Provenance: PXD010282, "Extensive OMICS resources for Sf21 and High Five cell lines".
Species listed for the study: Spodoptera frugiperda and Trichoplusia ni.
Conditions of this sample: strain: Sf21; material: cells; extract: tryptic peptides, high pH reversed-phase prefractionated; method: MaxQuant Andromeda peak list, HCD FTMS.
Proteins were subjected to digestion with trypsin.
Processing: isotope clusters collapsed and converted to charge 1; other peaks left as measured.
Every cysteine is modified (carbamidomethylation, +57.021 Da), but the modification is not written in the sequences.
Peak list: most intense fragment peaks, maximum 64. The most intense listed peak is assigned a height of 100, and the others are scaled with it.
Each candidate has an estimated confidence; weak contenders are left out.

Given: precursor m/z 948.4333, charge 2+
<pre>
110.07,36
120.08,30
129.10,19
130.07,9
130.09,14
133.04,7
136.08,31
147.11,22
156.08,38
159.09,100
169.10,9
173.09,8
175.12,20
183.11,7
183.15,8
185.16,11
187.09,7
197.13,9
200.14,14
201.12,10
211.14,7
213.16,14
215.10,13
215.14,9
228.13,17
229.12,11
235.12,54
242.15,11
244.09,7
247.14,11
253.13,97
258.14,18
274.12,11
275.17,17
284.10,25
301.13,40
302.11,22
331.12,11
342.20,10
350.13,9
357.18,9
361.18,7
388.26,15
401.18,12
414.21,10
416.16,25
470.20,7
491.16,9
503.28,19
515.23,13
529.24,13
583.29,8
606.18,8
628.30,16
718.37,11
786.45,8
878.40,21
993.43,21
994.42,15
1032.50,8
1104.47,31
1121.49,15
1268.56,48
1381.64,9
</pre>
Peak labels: [(147.11, "y1 +K"), (275.17, "y2 +Q"), (388.26, "y3 +L"), (503.28, "y4 +D"), (718.37, "y6 +SQ"), (878.40, "y7 +C"), (993.43, "y8 +D"), (1121.49, "y9 +Q"), (1268.56, "y10 +F"), (1381.64, "y11 +L"), (215.10, "b2 +VD"), (401.18, "b3 +W"), (515.23, "b4 +N"), (628.30, "b5 +L"), (129.10, "y1-18"), (130.09, "y1-17"), (258.14, "y2-17"), (1104.47, "y9-17"), (331.12, "internal SQD"), (357.18, "internal QDL"), (414.21, "internal WNL"), (416.16, "internal DWN"), (491.16, "internal QDCS"), (529.24, "internal DWNL"), (120.08, "F immonium"), (133.04, "C(cam) immonium"), (159.09, "W immonium")]
Possible peptides:
1. VDWNLFQDCSQDLQK: confident
Calculated monoisotopic mass: 1894.8520 Da; Intensity explained: 47%; Cleavages seen: 12 of 14; Protein's organism: Spodoptera frugiperda